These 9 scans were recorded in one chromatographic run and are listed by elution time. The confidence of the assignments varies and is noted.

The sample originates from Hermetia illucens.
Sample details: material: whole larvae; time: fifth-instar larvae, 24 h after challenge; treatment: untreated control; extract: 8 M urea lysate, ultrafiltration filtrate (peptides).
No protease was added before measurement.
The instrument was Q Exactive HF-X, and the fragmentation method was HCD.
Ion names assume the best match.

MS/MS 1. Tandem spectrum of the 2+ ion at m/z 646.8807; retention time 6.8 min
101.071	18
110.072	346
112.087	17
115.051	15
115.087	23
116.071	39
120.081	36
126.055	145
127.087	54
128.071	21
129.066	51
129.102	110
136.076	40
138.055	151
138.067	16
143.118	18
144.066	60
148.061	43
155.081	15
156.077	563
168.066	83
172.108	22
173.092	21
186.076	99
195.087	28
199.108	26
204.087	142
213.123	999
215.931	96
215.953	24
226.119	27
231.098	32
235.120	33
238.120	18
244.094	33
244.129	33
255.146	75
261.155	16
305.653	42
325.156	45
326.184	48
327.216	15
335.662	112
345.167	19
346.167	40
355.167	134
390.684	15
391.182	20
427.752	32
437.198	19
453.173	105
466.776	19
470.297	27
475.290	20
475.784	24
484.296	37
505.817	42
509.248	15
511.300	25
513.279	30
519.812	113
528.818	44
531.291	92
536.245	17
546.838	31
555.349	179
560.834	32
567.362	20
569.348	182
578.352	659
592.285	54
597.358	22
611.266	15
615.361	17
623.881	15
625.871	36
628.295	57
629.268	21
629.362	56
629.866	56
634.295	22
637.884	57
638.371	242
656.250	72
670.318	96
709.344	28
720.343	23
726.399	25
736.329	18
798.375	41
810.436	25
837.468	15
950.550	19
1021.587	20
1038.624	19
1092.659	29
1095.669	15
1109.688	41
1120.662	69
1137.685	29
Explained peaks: y1+ = 156.077 | y2+ = 255.146 | y3+ = 326.184 | y5+ = 567.362 | b3+ = 327.216 | b5+ = 597.358 | b6+ = 726.399 | b7++ = 427.752 | b8++ = 484.296 | b9+ = 1038.624 | b9++ = 519.812 | b10+ = 1137.685 | b10++ = 569.348 | y1-H2O+ = 138.067 | b7-NH3+ = 837.468 | b8-NH3+ = 950.550 | b8-H2O++ = 475.290 | b8-NH3++ = 475.784 | b9-NH3+ = 1021.587 | b9-NH3++ = 511.300 | b10-NH3+ = 1120.662 | b10-NH3++ = 560.834 | a2+ = 143.118 | a10+ = 1109.688 | prec-NH3++ = 638.371 | imm(H) = 110.072 | imm(R-NH3) = 112.087
Sequence: GIRRNEKIAVH
Estimated confidence: 99%
Alternative assignments: none in contention
Modified residues: none
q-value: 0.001
Order taken from the database: G1-R3, R4-N5

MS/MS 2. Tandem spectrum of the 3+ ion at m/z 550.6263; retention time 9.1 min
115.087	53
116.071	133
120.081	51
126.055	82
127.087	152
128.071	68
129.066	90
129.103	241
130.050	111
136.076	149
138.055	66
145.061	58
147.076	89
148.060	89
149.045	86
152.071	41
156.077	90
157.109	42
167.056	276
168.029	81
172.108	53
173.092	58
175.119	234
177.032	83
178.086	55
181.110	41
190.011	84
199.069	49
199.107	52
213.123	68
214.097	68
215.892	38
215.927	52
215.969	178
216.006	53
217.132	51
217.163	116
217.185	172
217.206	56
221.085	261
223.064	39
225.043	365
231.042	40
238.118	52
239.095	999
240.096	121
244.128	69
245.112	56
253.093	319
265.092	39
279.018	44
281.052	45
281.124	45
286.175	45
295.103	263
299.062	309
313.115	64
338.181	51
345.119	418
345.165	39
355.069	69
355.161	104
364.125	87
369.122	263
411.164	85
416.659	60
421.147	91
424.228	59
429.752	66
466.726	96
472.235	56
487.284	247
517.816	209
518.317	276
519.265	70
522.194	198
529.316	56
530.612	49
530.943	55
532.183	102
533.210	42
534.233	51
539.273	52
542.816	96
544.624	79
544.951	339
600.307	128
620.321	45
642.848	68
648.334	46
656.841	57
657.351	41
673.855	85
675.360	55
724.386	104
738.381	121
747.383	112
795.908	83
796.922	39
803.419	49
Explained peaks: y1+ = 175.119 | y2+ = 338.181 | y5+ = 675.360 | y6+ = 803.419 | y11++ = 673.855 | y12++ = 747.383 | b4+ = 519.265 | b5+ = 620.321 | b7++ = 424.228 | b10++ = 600.307 | b11++ = 656.841 | b12++ = 738.381 | y1-H2O+ = 157.109 | y5-H2O+ = 657.351 | b11-NH3++ = 648.334 | prec-H2O+++ = 544.624 | prec-NH3+++ = 544.951 | imm(F) = 120.081 | imm(Y) = 136.076
Sequence: RFSQTARQSHLYR
Estimated confidence: 99%
Alternative assignments: none in contention
Modified residues: none
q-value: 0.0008
Order taken from the database: S3-Q4, A6-R7, S9-H10

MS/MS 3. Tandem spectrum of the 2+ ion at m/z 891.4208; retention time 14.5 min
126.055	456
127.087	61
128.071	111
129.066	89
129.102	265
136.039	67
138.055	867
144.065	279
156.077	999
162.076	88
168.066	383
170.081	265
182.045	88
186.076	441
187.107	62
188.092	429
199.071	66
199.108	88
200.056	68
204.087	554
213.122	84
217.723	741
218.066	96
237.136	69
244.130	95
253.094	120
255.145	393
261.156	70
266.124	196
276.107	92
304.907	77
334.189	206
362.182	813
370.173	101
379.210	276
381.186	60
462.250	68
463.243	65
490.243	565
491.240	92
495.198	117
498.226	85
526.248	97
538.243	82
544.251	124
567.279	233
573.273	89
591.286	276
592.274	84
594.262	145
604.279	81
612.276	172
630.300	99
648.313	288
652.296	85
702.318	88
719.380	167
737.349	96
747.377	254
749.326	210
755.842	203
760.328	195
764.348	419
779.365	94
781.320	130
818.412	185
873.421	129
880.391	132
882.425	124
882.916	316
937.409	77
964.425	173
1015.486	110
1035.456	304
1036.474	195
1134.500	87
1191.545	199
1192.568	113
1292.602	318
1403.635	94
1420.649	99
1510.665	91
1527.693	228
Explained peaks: y1+ = 156.077 | y2+ = 255.145 | y3+ = 370.173 | y4+ = 498.226 | y5+ = 612.276 | y6+ = 749.326 | y8+ = 964.425 | y9+ = 1035.456 | y11+ = 1191.545 | y12+ = 1292.602 | y13+ = 1420.649 | y14++ = 779.365 | b3+ = 362.182 | b4+ = 490.243 | b5+ = 591.286 | b6+ = 648.313 | b7+ = 747.377 | b8+ = 818.412 | b14+ = 1527.693 | b14++ = 764.348 | y2-H2O+ = 237.136 | y5-H2O+ = 594.262 | y13-NH3+ = 1403.635 | y13-NH3++ = 702.318 | b5-H2O+ = 573.273 | b6-H2O+ = 630.300 | b10-H2O+ = 1015.486 | b14-NH3+ = 1510.665 | b14-NH3++ = 755.842 | a3+ = 334.189 | a7+ = 719.380 | prec-H2O++ = 882.425 | prec-NH3++ = 882.916 | internal-HQ = 266.124 | internal-IHQ = 379.210 | internal-HNQD = 495.198
Sequence: [Gln->pyro-Glu]-QIHQTGVASQHNQDVH
Estimated confidence: 99%
Alternative assignments: none in contention
Modified residues: cyclisation to pyroglutamate on the N-terminus
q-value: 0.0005
Order taken from the database: Q1-I2, S9-Q10

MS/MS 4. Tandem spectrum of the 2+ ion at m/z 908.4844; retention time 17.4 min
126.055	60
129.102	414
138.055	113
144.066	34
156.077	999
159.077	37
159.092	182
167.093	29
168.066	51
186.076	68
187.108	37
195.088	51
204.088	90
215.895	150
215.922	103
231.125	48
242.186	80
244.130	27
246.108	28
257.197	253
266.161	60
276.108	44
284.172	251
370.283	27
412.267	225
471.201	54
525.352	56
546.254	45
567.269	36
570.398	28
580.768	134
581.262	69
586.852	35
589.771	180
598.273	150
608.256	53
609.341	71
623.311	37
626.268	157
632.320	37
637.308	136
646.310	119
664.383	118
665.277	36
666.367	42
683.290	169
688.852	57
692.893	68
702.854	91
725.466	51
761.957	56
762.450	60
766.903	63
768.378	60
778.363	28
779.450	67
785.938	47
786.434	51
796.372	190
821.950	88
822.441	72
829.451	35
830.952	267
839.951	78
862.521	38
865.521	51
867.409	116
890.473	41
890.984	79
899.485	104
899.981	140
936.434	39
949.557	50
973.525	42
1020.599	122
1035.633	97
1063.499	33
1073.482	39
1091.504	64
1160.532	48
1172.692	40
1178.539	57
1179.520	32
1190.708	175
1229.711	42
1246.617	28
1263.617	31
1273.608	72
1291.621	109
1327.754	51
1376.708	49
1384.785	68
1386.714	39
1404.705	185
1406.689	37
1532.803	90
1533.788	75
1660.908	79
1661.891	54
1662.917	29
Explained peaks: y1+ = 156.077 | y2+ = 284.172 | y3+ = 412.267 | y4+ = 525.352 | y6+ = 725.466 | y7+ = 862.521 | y8+ = 949.557 | y9+ = 1020.599 | y11+ = 1190.708 | y12+ = 1327.754 | y12++ = 664.383 | y13+ = 1384.785 | y13++ = 692.893 | y14++ = 785.938 | y15++ = 829.451 | b2+ = 159.077 | b3+ = 246.108 | b6+ = 626.268 | b7+ = 683.290 | b8+ = 796.372 | b9+ = 867.409 | b11+ = 1091.504 | b11++ = 546.254 | b12+ = 1178.539 | b12++ = 589.771 | b13+ = 1291.621 | b13++ = 646.310 | b14+ = 1404.705 | b14++ = 702.854 | b15+ = 1532.803 | b15++ = 766.903 | b16+ = 1660.908 | b16++ = 830.952 | y2-H2O+ = 266.161 | y11-H2O+ = 1172.692 | y11-H2O++ = 586.852 | b5-H2O+ = 471.201 | b6-H2O+ = 608.256 | b7-H2O+ = 665.277 | b8-H2O+ = 778.363 | b10-H2O+ = 936.434 | b11-H2O+ = 1073.482 | b12-H2O+ = 1160.532 | b12-H2O++ = 580.768 | b13-H2O+ = 1273.608 | b13-H2O++ = 637.308 | b16-H2O++ = 821.950 | b16-NH3++ = 822.441 | a6+ = 598.273 | a8+ = 768.378 | a13+ = 1263.617 | a14+ = 1376.708 | prec-H2O++ = 899.485 | prec-NH3++ = 899.981 | internal-GH-CO = 167.093 | internal-GH = 195.088 | internal-IK = 242.186 | internal-KK = 257.197 | internal-IKK = 370.283 | imm(W) = 159.092 | y14++ isotope = 786.434
Sequence: SASWGHGIASHSLIKKH
Estimated confidence: 99%
Alternative assignments: none in contention
Modified residues: none
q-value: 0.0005
Order taken from the database: S1-A2

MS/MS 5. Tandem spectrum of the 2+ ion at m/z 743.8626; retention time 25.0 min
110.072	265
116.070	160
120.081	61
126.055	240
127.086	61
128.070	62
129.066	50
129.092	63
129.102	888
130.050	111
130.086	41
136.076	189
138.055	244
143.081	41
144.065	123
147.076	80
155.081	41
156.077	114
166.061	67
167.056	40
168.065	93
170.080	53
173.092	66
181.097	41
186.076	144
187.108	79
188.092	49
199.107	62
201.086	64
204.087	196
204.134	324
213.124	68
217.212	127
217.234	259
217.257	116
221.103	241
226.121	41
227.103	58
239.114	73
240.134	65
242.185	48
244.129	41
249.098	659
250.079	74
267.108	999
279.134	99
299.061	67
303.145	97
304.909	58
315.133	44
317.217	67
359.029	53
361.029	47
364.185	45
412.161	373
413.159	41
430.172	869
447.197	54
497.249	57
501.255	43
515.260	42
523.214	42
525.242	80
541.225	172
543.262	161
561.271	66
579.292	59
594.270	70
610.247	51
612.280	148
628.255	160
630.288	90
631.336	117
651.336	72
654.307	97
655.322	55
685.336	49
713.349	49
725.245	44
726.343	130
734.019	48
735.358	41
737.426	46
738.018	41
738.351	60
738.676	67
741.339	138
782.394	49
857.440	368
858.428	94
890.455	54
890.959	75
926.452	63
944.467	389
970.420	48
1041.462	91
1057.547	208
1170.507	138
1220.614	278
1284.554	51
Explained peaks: y2+ = 204.134 | y3+ = 317.217 | y7+ = 631.336 | y9+ = 857.440 | y10+ = 944.467 | y11+ = 1057.547 | y12+ = 1220.614 | b2+ = 267.108 | b3+ = 430.172 | b4+ = 543.262 | b5+ = 630.288 | b9+ = 970.420 | b10+ = 1041.462 | b11+ = 1170.507 | y2-NH3+ = 187.108 | y10-H2O+ = 926.452 | b2-H2O+ = 249.098 | b3-H2O+ = 412.161 | b4-H2O+ = 525.242 | b5-H2O+ = 612.280 | a2+ = 239.114 | a4+ = 515.260 | prec-NH3++ = 735.358 | internal-GA = 129.066 | internal-AE-CO = 173.092 | internal-PE-CO = 199.107 | internal-AE = 201.086 | internal-PE = 227.103 | internal-IK = 242.185 | internal-YIS = 364.185 | internal-PEGGAE = 541.225 | imm(H) = 110.072 | imm(Y) = 136.076
Sequence: EHYISPEGGAEIKG
Estimated confidence: 99%
Alternative assignments: none in contention
Modified residues: none
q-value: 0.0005
Order taken from the database: E1-H2, P6-E7, K13-G14

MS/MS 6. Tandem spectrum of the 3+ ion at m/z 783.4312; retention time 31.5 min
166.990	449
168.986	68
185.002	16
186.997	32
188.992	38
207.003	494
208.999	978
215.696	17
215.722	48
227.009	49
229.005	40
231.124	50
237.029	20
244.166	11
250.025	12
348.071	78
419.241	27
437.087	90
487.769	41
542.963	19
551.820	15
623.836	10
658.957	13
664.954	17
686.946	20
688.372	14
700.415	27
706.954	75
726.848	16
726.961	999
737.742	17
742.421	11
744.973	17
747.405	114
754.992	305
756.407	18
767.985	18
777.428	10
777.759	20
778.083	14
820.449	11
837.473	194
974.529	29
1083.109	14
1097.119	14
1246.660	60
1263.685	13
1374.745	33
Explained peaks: y7+ = 837.473 | y7++ = 419.241 | y8+ = 974.529 | y8++ = 487.769 | y9++ = 551.820 | b10+ = 1246.660 | b10++ = 623.836 | b11+ = 1374.745 | b12++ = 756.407 | b18++ = 1097.119 | y7-NH3+ = 820.449 | b12-H2O++ = 747.405 | prec-H2O+++ = 777.428 | prec-NH3+++ = 777.759
Sequence: SPVKRTYLWDKHPIRPFAH
Estimated confidence: 60%
Alternative assignments: none in contention

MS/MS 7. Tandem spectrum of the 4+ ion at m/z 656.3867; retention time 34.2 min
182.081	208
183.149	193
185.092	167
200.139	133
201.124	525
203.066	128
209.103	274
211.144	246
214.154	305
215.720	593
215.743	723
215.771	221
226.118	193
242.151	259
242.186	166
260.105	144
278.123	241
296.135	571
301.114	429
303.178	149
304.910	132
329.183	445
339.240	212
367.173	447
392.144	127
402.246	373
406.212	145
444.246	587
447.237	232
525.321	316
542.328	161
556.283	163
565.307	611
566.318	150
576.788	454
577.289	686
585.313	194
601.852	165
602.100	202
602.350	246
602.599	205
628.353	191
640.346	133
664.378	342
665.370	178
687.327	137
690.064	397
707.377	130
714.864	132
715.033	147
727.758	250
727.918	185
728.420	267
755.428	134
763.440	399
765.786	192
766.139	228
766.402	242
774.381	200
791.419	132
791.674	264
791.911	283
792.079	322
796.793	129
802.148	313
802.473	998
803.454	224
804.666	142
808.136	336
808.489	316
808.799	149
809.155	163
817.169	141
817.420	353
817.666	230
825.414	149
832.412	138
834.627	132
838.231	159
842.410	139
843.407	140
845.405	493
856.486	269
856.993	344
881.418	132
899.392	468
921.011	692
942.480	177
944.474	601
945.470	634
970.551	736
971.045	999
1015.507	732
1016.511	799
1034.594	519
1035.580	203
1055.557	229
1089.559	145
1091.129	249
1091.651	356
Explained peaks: y6+ = 755.428 | y12++ = 727.918 | y13++ = 763.440 | y14+++ = 542.328 | y15++ = 856.486 | y16++ = 921.011 | y17++ = 970.551 | y18++ = 1034.594 | y18+++ = 690.064 | y19++ = 1091.129 | y19+++ = 727.758 | y21+++ = 808.136 | b2+ = 201.124 | b3+ = 329.183 | y12++ isotope = 728.420 | y15++ isotope = 856.993 | y17++ isotope = 971.045
Sequence: SIQIIKVESVAASKTRRPHVKQF
Estimated confidence: 99%
Alternative assignments: none in contention
Modified residues: none
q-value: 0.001
Order taken from the database: S1-I2, A12-R17, P18-F23

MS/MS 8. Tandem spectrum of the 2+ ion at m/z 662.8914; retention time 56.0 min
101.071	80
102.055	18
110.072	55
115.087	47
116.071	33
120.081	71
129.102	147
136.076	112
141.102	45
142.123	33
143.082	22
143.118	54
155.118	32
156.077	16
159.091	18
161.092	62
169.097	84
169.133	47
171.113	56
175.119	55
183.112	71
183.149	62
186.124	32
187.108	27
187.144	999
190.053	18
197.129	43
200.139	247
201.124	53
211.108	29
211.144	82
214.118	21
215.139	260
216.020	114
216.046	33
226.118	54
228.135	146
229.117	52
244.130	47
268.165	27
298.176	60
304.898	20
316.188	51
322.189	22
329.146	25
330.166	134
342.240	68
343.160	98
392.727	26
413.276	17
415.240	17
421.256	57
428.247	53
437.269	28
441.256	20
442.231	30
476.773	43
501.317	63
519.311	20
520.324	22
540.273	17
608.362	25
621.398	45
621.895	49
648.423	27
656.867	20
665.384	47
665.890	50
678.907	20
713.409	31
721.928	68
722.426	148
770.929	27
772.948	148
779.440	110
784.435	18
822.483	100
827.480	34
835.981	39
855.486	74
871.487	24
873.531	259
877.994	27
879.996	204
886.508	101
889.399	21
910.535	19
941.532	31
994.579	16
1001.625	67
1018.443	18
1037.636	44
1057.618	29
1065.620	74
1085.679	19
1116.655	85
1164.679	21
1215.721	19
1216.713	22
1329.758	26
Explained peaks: y2+ = 161.092 | y10+ = 910.535 | y11+ = 1057.618 | b2+ = 169.097 | b3+ = 268.165 | b4+ = 415.240 | b7+ = 713.409 | b8+ = 784.435 | b8++ = 392.727 | b9+ = 855.486 | b9++ = 428.247 | b10++ = 476.773 | b11+ = 1065.620 | b12+ = 1164.679 | y2-H2O+ = 143.082 | y9-NH3+ = 822.483 | a2+ = 141.102 | imm(F) = 120.081
Sequence: APVFAARAAPIVAA
Estimated confidence: 90%
Alternative assignments: none in contention
Modified residues: none
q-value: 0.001
Order taken from the database: A1-P2, A5-R7

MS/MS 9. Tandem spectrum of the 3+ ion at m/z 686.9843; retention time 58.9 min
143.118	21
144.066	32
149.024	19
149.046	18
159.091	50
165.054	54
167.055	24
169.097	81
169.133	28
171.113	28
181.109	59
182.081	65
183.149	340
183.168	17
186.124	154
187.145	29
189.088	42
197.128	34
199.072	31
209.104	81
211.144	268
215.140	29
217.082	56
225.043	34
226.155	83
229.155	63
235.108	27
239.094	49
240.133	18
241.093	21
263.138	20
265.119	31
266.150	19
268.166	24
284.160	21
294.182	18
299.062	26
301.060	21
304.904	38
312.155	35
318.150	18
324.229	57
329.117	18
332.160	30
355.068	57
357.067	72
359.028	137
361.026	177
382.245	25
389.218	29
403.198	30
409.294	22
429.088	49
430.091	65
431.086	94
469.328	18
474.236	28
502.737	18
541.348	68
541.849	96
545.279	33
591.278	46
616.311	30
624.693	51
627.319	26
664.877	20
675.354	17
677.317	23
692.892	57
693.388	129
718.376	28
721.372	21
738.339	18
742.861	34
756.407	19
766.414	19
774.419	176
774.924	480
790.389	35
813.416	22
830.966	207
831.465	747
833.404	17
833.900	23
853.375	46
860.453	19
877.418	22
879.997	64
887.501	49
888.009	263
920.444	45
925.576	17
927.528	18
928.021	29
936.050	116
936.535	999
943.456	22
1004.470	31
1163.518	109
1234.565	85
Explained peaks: y1+ = 182.081 | y2+ = 329.117 | y5+ = 627.319 | y6+ = 790.389 | y7+ = 877.418 | b2+ = 217.082 | b6+ = 718.376 | b8+ = 920.444 | y2-CH4SO+ = 265.119 | y7-CH4SO+ = 813.416 | b2-H2O+ = 199.072 | b3-H2O+ = 312.155 | a2+ = 189.088
Sequence: DTIPKYSDFDSYKGLM[Oxidation]Y
Estimated confidence: 90%
Alternative assignments: none in contention
Modified residues: oxidation on M16
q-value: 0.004
Order taken from the database: D1-T2, I3-Y6, S7-D8, F9-D10, K13-L15